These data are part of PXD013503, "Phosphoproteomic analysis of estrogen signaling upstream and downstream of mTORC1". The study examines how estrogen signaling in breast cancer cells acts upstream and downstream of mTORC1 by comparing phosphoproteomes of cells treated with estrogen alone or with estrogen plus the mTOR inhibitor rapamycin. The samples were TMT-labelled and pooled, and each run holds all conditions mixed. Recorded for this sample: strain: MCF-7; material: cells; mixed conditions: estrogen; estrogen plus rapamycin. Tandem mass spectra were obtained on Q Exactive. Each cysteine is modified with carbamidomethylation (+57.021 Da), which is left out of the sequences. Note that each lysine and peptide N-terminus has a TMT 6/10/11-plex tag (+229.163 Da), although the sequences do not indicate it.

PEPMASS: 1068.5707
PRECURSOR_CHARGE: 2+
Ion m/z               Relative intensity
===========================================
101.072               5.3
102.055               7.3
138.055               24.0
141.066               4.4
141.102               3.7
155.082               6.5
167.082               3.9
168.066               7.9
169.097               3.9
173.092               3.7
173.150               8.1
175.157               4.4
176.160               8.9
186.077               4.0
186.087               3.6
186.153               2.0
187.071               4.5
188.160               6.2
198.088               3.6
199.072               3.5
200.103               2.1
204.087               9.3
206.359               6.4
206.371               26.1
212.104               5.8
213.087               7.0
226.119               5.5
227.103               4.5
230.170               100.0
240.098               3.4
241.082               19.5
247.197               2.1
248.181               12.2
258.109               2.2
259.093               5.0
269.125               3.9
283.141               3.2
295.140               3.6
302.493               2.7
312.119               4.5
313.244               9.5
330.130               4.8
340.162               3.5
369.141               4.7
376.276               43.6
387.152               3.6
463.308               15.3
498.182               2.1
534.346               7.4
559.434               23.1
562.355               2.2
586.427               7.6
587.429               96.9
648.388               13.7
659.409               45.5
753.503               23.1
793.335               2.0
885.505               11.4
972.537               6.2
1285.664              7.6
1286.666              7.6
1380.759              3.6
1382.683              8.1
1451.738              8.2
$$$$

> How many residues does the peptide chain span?
Its length is 12 residues.

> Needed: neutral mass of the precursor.
Evaluating 2 × (m/z − 1.00728) gives 2135.127 Da.

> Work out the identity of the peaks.
376.276 y1, 562.355 y2, 659.409 y3, 885.505 y5, 972.537 y6, 1285.664 y9, 587.429 b1, 1451.738 y11-H3PO4, 753.503 b3-H3PO4, 559.434 a1, 102.055 imm. E, 230.170 cleaved tag, 1286.666 y9 isotope

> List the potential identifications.
KPS[+79.9663]PSESPEPWK, 0.99

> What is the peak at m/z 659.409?
m/z 659.409, ion y3, the last 3 residues (PWK), charge 1+.

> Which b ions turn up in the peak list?
b1.

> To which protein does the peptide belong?
Chromosome alignment-maintaining phosphoprotein 1 (CHAMP1, Q96JM3), residues 280 to 291.

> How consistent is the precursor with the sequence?
Calculated m/z 1068.5709 implies an error of -0.2 ppm.